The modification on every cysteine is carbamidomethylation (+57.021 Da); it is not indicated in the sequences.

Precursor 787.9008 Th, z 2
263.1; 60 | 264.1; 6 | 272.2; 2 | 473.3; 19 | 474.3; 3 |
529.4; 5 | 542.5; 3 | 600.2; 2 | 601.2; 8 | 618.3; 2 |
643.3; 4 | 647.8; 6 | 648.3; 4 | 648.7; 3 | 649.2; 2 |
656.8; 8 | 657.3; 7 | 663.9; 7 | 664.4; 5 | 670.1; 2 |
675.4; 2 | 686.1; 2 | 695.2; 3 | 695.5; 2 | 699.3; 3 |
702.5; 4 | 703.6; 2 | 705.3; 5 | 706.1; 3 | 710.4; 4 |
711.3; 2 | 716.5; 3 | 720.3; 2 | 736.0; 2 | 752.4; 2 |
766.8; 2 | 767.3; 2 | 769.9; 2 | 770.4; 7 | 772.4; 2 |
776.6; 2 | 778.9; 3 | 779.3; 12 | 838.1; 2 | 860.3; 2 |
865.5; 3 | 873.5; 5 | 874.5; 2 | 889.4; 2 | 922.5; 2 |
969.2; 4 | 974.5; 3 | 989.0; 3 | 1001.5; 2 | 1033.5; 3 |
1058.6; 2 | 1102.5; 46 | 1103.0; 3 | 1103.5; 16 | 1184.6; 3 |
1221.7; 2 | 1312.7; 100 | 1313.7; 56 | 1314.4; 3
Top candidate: KGPAMGPAYTQPLPF - 0.99
Modified residues: none
Formula: C74H111N17O19S
Calculated monoisotopic mass: 1573.7963 Da
Share of listed intensity explained: 65%
Backbone bonds with an ion: 6 of 14
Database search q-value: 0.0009
Protein match: Enoyl reductase (ER) domain-containing protein (AB1Y20_014474, A0AB34IGV4)
Residues: 343-357
Protein's organism: Prymnesium parvum
Observed mass: 1573.787 Da
Termini: one end was not made by the enzyme
Residues whose order the peaks leave open: K1-G6, P7-A8, P12-L13, P14-F15
Peak annotations:
| m/z | ion |
|---|---|
| 263.1 | y2 |
| 473.3 | y4 |
| 601.2 | y5 |
| 702.5 | y6 |
| 865.5 | y7 |
| 1033.5 | y9 |
| 710.4 | b8 |
| 873.5 | b9 |
| 974.5 | b10 |
| 1102.5 | b11 |
| 1312.7 | b13 |
| 778.9 | parent-H2O(2+) |
| 474.3 | y4+i |
| 703.6 | y6+i |
| 711.3 | b8+i |
| 874.5 | b9+i |
| 1313.7 | b13+i |

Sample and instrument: The sample material stems from Prymnesium parvum. Lyophilized cells lysed in urea/SDS buffer, sonicated, reduced (DTT), alkylated (IAA), trypsin digested; nanoLC C18 (150 mm) 183-min gradient, Orbitrap Fusion positive mode, data-dependent HCD with ion-trap MS2. Sample details: strain: 12B1; material: lyophilized cell pellet; extract: tryptic peptides (urea/SDS lysate). The enzyme used for digestion was trypsin. Fragmentation was carried out by CID, with Orbitrap Fusion as the instrument. Low-resolution MS/MS; allow 0.5 m/z on fragment masses.